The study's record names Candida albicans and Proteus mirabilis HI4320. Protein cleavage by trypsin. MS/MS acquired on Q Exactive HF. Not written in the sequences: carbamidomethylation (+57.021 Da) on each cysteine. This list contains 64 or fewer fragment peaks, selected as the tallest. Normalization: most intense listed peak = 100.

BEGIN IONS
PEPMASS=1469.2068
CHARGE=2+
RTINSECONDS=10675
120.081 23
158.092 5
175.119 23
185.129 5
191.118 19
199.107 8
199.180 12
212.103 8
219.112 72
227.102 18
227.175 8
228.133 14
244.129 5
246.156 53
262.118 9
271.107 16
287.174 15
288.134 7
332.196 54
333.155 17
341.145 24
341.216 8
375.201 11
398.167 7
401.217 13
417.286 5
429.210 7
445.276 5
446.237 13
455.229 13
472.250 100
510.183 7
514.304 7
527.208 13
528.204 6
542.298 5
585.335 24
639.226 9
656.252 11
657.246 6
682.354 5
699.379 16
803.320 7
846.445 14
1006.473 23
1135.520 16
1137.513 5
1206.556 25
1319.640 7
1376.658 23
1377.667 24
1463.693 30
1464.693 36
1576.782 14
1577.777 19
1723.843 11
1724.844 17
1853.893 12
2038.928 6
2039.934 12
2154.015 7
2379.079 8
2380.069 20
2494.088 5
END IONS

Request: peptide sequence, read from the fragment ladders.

Precursor: m/z 1469.2068; charge: 2+; neutral mass: 2936.399 Da.

y series, read from the C-terminus, beginning at water plus a proton (19.018):
y1 175.119: +156.101 = R
y2 246.156: +71.037 = A
y3 375.201: +129.045 = E
y4 472.250: +97.049 = P
y5 585.335: +113.085 = L/I
y6 699.379: +114.044 = N
y7 846.445: +147.066 = F
y8 1006.473: +160.028 = C(+57.02)
y9 1135.520: +129.047 = E
y10 1206.556: +71.036 = A
y11 1319.640: +113.084 = L/I
y12 1376.658: +57.018 = G
y13 1463.693: +87.035 = S
y14 1576.782: +113.089 = L/I
y15 1723.843: +147.061 = F
y 2379.079: +655.236 = a stretch of undetermined residues
From the final y ion to the whole peptide (MH+): 558.33 = a stretch of undetermined residues

b-ion series, N-terminus onward, starting at 1.007 (a proton):
b2 219.112: +218.105 = possibly A + F (order not shown)
b3 332.196: +113.084 = L/I
b4 445.276: +113.080 = L/I

Between the cleavages of b 445.276 and y 2379.079, by the precursor mass: 114.06 = N

Combined: [gap 218.105]LLN[gap 655.236]FLSGLAECFNLPEAR. These steps give only the mass of each gap. L = Leu or Ile.

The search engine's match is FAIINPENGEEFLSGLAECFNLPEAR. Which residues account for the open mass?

- FA: calculated 218.106, observed 218.105
- PENGEE: calculated 655.245, observed 655.236
Whole peptide: calculated 2936.401 Da, measured 2936.399.

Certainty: 99%
Explained peaks:
mz,ion
175.119,y1
246.156,y2
375.201,y3
472.250,y4
585.335,y5
699.379,y6
846.445,y7
1006.473,y8
1135.520,y9
1206.556,y10
1319.640,y11
1376.658,y12
1463.693,y13
1576.782,y14
1723.843,y15
2379.079,y21
219.112,b2
332.196,b3
445.276,b4
158.092,y1-17
455.229,y4-17
682.354,y6-17
542.298,b5-17
191.118,a2
417.286,a4
185.129,AI internal
199.107,PE-28 internal
199.180,II-28 internal
212.103,NP internal
227.102,PE internal
227.175,II internal
228.133,IN internal
262.118,FN internal
341.145,NPE internal
341.216,IIN internal
398.167,PENG internal
527.208,PENGE internal
656.252,PENGEE internal
120.081,imm F
1377.667,y12 isotope
1464.693,y13 isotope
1577.777,y14 isotope
1724.844,y15 isotope
2380.069,y21 isotope